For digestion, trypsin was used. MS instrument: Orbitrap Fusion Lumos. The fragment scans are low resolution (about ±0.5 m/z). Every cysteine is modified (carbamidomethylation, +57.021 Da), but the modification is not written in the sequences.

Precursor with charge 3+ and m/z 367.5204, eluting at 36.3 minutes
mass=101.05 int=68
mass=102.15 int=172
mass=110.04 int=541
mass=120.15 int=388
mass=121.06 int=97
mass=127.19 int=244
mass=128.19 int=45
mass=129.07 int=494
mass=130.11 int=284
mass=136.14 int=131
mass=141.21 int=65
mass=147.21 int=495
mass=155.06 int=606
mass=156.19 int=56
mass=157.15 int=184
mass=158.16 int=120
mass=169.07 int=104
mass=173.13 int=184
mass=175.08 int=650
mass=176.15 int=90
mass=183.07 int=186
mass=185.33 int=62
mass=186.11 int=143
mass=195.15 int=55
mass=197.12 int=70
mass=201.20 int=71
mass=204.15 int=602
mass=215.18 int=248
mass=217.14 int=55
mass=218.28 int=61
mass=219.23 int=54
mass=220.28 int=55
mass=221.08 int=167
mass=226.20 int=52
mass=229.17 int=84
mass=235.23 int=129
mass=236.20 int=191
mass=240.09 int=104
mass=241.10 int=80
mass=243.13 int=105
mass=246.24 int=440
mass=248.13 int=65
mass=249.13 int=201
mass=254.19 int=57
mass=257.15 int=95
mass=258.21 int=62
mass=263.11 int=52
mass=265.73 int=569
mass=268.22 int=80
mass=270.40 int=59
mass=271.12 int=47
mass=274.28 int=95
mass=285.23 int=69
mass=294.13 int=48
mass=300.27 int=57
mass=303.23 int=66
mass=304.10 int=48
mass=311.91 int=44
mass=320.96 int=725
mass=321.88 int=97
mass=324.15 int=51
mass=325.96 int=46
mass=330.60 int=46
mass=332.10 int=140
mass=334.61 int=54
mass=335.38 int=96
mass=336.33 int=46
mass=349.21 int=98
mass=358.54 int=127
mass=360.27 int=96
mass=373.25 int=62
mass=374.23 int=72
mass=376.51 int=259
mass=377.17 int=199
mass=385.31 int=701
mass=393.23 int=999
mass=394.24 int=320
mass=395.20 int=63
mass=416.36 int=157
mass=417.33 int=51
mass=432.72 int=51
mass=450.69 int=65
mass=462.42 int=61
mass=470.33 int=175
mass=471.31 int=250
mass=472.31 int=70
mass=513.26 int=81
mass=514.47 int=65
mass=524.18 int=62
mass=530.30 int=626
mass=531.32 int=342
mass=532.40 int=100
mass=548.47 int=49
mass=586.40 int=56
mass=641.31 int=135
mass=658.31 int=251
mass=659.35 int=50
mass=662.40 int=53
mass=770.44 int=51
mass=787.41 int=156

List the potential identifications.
{"EALEQHFAR": 0.99}

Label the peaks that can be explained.
* 393.23 = y3
* 175.08 = y1
* 530.30 = y4
* 265.73 = y4++
* 110.04 = immonium H
* 246.24 = y2
* 120.15 = immonium F
* 658.31 = y5
* 183.07 = b2-H2O
* 157.15 = y1-H2O
* 173.13 = a2
* 102.15 = a1
* 787.41 = y6
* 641.31 = y5-NH3
* 229.17 = y2-NH3
* 513.26 = y4-NH3
* 201.20 = b2
* 659.35 = y5 isotope

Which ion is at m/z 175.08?
Ion y1 is the peak at m/z 175.08: the last residue (R), charge 1+.